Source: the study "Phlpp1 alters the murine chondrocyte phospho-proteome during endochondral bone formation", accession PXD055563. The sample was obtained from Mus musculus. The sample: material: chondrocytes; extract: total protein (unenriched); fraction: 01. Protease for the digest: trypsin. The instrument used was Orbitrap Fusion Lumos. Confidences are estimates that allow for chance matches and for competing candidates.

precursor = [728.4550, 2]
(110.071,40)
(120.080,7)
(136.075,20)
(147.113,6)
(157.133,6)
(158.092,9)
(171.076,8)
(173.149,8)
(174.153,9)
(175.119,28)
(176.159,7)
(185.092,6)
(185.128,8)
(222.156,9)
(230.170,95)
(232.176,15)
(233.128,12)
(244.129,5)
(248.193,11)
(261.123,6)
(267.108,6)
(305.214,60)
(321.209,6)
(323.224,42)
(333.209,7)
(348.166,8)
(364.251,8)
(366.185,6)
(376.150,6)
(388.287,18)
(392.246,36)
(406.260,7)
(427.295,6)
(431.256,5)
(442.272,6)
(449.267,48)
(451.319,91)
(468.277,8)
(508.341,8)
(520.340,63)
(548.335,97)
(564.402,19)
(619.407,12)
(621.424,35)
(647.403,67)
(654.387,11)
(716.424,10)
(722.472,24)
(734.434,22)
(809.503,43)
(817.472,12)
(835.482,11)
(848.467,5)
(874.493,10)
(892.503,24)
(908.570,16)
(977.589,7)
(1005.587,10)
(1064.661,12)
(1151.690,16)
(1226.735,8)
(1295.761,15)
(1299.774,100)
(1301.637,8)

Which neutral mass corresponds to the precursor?
1454.895 Da, the result of (m/z minus 1.00728) times 2.

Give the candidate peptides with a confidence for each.
(+304.21)-SGVVSTGLK(+304.21)
Probability: 0.99
Could also be: none close

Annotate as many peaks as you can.
305.214 intact tag
364.251 a1
392.246 b1
431.256 b2-18
449.267 b2
451.319 y1
520.340 a3
548.335 b3
564.402 y2
619.407 a4
621.424 y3
647.403 b4
716.424 b5-18
722.472 y4
734.434 b5
809.503 y5
817.472 b6-18
835.482 b6
874.493 b7-18
892.503 b7
908.570 y6
977.589 a8
1005.587 b8
1064.661 y8

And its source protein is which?
Elongation factor 2 (Eef2, P58252), residues 418 to 426.

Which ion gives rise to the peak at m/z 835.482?
The signal at m/z 835.482 is annotated b6: the first 6 residues (SGVVST), charge 1+.

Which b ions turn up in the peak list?
b1, b2, b3, b4, b5, b6, b7 and b8.

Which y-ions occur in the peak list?
y1, y2, y3, y4, y5, y6 and y8.